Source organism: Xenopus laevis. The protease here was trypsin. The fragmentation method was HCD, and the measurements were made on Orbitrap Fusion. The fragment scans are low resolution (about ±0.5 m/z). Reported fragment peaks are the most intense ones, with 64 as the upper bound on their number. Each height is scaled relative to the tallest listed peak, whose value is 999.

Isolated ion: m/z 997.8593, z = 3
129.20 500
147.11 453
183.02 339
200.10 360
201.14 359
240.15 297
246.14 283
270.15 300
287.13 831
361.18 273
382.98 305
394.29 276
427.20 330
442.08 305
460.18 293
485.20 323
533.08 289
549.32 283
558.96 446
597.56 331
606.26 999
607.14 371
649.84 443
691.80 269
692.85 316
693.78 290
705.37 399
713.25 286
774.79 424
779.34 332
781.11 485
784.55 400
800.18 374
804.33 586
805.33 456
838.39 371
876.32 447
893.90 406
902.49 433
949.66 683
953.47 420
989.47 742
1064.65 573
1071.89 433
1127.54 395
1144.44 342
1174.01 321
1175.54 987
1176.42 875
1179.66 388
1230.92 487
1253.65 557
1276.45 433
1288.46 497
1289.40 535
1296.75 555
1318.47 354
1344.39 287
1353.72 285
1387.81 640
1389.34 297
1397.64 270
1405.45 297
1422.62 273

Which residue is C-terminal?
K = lysine.

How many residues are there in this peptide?
Its length is 29 residues.

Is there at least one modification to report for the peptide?
Modifications to report: none.

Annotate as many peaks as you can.
y6	606.26
y12	1175.54
y12+i	1176.42
b3	287.13
y10	989.47
y8	804.33
y24(2+)	1253.65
y25(2+)	1296.75
y1	147.11
y26(3+)	902.49
y21(2+)	1071.89
y7	705.37
y23(2+)	1179.66
y6+i	607.14
b2	200.10
b22(2+)	1144.44
y26-H2O(2+)	1344.39
y26(2+)	1353.72
y2	246.14
y5	549.32
y3	361.18
b13-NH3	1397.64

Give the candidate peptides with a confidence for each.
AQSLSFSQVQKPLSTTLGEGQVVGSTDVK, 99%

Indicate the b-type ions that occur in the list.
b2, b3 and b22.

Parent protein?
Tudor domain-containing 6-like isoform X1 (tdrd6.L, A0A8J0VDF8), residues 443 to 471 (other genes whose proteins hold it: 2).